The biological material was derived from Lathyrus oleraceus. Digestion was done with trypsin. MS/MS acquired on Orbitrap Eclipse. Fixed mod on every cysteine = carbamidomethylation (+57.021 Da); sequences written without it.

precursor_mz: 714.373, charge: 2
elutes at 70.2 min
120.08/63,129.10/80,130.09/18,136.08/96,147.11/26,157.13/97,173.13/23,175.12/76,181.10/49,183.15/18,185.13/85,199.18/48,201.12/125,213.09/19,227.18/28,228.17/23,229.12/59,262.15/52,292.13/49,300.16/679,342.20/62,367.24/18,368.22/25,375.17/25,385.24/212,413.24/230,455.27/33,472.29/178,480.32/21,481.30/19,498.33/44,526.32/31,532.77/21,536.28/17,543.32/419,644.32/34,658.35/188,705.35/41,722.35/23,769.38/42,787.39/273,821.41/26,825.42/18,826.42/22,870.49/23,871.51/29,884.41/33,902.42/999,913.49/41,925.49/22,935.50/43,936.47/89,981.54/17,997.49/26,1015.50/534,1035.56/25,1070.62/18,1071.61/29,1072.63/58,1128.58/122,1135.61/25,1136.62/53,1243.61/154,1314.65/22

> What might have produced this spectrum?
LADLIDEDAPISR, confident

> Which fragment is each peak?
- 902.42: y8
- 300.16: b3
- 1015.50: y9
- 543.32: y5
- 787.39: y7
- 413.24: b4
- 385.24: a4
- 658.35: y6
- 472.29: y4
- 1243.61: y11
- 201.12: internal IS
- 1128.58: y10
- 157.13: a2
- 185.13: b2
- 175.12: y1
- 342.20: internal DLI
- 229.12: internal DL
- 262.15: y2
- 199.18: internal LI-CO
- 498.33: a5
- 769.38: y7-H2O
- 884.41: y8-H2O
- 526.32: b5
- 227.18: internal LI
- 997.49: y9-H2O
- 173.13: internal IS-CO
- 1314.65: y12

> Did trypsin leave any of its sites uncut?
Missed sites: 0.

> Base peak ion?
m/z 902.42 is y8: the last 8 residues (DEDAPISR), charge 1+.

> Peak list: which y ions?
y1, y2, y4, y5, y6, y7, y8, y9, y10, y11 and y12.